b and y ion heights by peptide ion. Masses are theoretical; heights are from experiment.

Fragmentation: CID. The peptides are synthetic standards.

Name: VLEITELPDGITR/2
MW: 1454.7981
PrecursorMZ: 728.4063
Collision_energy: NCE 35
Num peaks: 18
213.160 2 b2
276.167 3 y2
342.202 9 b3
446.272 2 y4
455.286 8 b4
556.334 7 b5
557.809 2 y10(2+)
622.330 5 y11(2+)
658.352 100 y6
685.377 28 b6
771.436 41 y7
798.461 51 b7
900.479 22 y8
1001.526 33 y9
1114.610 10 y10
1180.646 5 b11
1243.653 5 y11
1281.694 2 b12

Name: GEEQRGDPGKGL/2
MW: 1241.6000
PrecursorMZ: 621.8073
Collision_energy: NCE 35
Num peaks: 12
317.218 3 y3
464.254 3 y9(2+)
471.293 82 y5
527.749 7 b10(2+)
528.775 5 y10(2+)
556.260 4 b11(2+)
586.320 4 y6
593.297 1 y11(2+)
600.274 2 b5
772.322 100 b7
926.396 5 b9
927.501 2 y9

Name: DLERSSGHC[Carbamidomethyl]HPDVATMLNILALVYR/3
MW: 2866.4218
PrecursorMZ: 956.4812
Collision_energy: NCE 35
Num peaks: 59
311.190 1 y5(2+)
338.182 6 y2
344.667 2 b6(2+)
358.161 3 b3
367.732 3 y6(2+)
373.177 1 b7(2+)
424.274 3 y7(2+)
437.251 11 y3
441.707 2 b8(2+)
481.295 2 y8(2+)
514.262 7 b4
521.722 14 b9(2+)
550.335 14 y4
590.252 35 b10(2+)
601.294 4 b5
621.372 37 y5
638.778 14 b11(2+)
653.881 3 y11(2+)
688.326 17 b6
689.400 5 y12(2+)
696.292 100 b12(2+)
734.456 59 y6
738.934 9 y13(2+)
745.348 49 b7
781.344 63 b14(2+)
796.447 7 y14(2+)
831.868 21 b15(2+)
844.974 20 y15(2+)
847.540 33 y7
882.406 45 b8
897.388 46 b16(2+)
913.503 42 y16(2+)
961.583 35 y8
993.519 16 y17(2+)
1010.952 67 b18(2+)
1042.437 39 b9
1062.048 13 y18(2+)
1067.494 50 b19(2+)
1074.667 58 y9
1090.559 9 y19(2+)
1124.036 33 b20(2+)
1134.075 11 y20(2+)
1159.554 33 b21(2+)
1177.591 9 y21(2+)
1179.496 84 b10
1205.708 46 y10
1216.096 19 b22(2+)
1255.641 6 y22(2+)
1265.631 17 b23(2+)
1276.549 4 b11
1306.755 57 y11
1320.163 1 y23(2+)
1347.162 8 b24(2+)
1377.792 50 y12
1391.576 5 b12
1476.861 32 y13
1591.888 10 y14
1688.940 52 y15
1825.999 2 y16

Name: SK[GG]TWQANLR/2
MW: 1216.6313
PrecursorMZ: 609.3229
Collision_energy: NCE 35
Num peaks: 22
175.119 2 y1
237.145 1 y4(2+)
288.203 10 y2
301.174 4 y5(2+)
330.177 42 b2
373.185 3 b5(2+)
402.246 20 y3
408.704 1 b6(2+)
431.225 22 b3
444.738 2 y7(2+)
465.725 2 b7(2+)
473.283 31 y4
522.267 2 b8(2+)
565.807 8 y8(2+)
601.342 97 y5
617.304 5 b4
745.363 16 b5
787.421 43 y6
816.400 11 b6
888.469 100 y7
930.443 6 b7
1043.527 11 b8

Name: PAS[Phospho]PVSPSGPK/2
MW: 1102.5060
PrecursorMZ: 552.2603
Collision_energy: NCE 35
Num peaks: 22
169.097 5 b2
243.140 2 y5(2+)
244.166 11 y2
286.656 1 y6(2+)
301.187 4 y3
336.096 43 b3
384.716 9 y8(2+)
388.219 3 y4
433.148 5 b4
468.215 5 y9(2+)
485.272 29 y5
503.734 100 y10(2+)
532.217 15 b5
572.304 35 y6
619.249 3 b6
671.372 8 y7
716.302 2 b7
768.425 84 y8
803.333 2 b8
860.355 10 b9
935.423 7 y9
1006.461 4 y10

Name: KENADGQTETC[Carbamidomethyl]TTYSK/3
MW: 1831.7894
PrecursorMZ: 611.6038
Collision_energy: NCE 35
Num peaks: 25
234.145 14 y2
372.188 7 b3
380.171 14 y6(2+)
397.208 29 y3
422.693 36 b8(2+)
430.695 36 y7(2+)
443.225 14 b4
487.215 43 b9(2+)
495.216 14 y8(2+)
498.256 29 y4
537.739 57 b10(2+)
545.740 29 y9(2+)
558.252 21 b5
638.280 7 y11(2+)
668.278 14 b12(2+)
695.793 7 y12(2+)
718.802 21 b13(2+)
743.332 43 b7
759.334 64 y6
800.333 36 b14(2+)
844.380 71 b8
860.382 100 y7
973.422 21 b9
989.424 21 y8
1090.472 14 y9

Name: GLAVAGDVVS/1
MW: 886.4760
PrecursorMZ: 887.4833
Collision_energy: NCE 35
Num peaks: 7
412.255 2 b5
547.272 4 y6
584.304 7 b7
646.341 1 y7
683.372 35 b8
782.441 100 b9
830.462 3 y9